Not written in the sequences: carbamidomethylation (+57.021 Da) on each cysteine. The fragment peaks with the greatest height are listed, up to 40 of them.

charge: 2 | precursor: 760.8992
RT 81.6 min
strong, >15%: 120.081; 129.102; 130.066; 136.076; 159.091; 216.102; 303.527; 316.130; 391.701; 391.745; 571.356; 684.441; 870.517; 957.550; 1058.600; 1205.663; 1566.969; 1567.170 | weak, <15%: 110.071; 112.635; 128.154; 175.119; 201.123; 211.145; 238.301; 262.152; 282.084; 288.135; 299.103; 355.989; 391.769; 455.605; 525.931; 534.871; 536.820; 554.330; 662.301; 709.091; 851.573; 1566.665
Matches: {"WEFTSWLPLVSR": "very high"}
Formula: C74H105N17O18; Precursor mass error: +1.0 ppm; Matched intensity: 50%; Backbone bonds with an ion: 8 of 11; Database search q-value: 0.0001; Taxon: Schistosoma mansoni; Observed mass: 1519.784 Da
Ions assigned: 571.36 y5, 1205.66 y10, 957.55 y8, 870.52 y7, 1058.60 y9, 159.09 Imm-W, 120.08 Imm-F, 684.44 y6, 316.13 b2, 175.12 y1, 554.33 y5-NH3, 288.14 a2, 211.15 int(LP), 262.15 y2

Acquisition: Species: Schistosoma mansoni. Experimental condition: material: esophageal fragment; time: adult, 45 days after mouse infection. Proteolytic enzyme: trypsin.